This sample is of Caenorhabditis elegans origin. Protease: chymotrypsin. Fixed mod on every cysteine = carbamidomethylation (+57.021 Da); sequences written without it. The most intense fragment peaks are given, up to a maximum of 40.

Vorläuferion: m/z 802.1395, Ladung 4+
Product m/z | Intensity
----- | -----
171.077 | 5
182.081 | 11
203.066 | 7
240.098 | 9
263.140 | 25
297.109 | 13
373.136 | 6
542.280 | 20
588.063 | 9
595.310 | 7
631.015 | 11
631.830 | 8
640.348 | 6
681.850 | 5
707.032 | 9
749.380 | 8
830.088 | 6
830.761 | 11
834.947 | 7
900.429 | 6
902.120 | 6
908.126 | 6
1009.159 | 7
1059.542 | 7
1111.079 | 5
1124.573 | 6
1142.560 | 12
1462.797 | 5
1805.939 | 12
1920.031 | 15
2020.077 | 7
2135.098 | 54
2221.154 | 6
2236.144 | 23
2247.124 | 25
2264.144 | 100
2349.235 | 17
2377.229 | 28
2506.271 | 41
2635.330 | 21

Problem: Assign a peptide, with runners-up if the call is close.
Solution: RGRGDQTEIEKRIEHITDEIEQSTSDY
Estimated probability: 0.99

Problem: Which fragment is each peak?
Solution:
b19 2264.144
b18 2135.098
b21 2506.271
b20 2377.229
b19-NH3 2247.124
a19 2236.144
b5 542.280
a20 2349.235
y2 297.109
b10 1142.560
b15 1805.939
y1 182.081
b14^2 834.947
internal-SD 203.066
b17 2020.077
b18-NH3^2 1059.542
b16^3 640.348
b8 900.429

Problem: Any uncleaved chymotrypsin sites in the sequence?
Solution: None were missed.